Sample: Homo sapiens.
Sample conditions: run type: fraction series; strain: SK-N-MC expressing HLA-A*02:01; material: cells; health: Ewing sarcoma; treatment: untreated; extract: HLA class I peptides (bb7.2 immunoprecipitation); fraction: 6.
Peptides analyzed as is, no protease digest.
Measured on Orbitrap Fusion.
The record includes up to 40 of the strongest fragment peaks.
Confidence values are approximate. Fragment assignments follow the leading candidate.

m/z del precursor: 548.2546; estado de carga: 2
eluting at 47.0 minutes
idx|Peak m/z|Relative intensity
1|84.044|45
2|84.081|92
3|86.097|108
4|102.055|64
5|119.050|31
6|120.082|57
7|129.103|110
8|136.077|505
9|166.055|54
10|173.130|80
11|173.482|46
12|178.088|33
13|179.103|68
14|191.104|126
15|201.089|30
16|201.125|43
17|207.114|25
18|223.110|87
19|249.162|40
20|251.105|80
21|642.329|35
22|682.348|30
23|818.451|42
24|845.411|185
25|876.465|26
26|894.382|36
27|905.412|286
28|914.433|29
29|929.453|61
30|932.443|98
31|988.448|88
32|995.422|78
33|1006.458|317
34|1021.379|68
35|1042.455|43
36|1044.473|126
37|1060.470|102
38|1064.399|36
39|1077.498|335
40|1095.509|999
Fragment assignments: 191.104 -> y2, 682.348 -> y6, 845.411 -> y7, 932.443 -> y8, 251.105 -> b2, 905.412 -> b7, 1006.458 -> b8, 914.433 -> y8-18, 988.448 -> b8-18, 223.110 -> a2, 1095.509 -> parent, 84.044 -> imm(E-18), 84.081 -> imm(K-17), 102.055 -> imm(E), 120.082 -> imm(F), 136.077 -> imm(Y)
Peptide call: YSYKSFETA
Confidence: firm, 99%
Next best: n/a
Modifications: none | Chemical formula: C51H70N10O17 | Error: +2.4 ppm | Protein: Ski oncogene (SKI, P12755) | Measured neutral mass: 1094.495 Da | Residues whose order the peaks leave open: K4-E7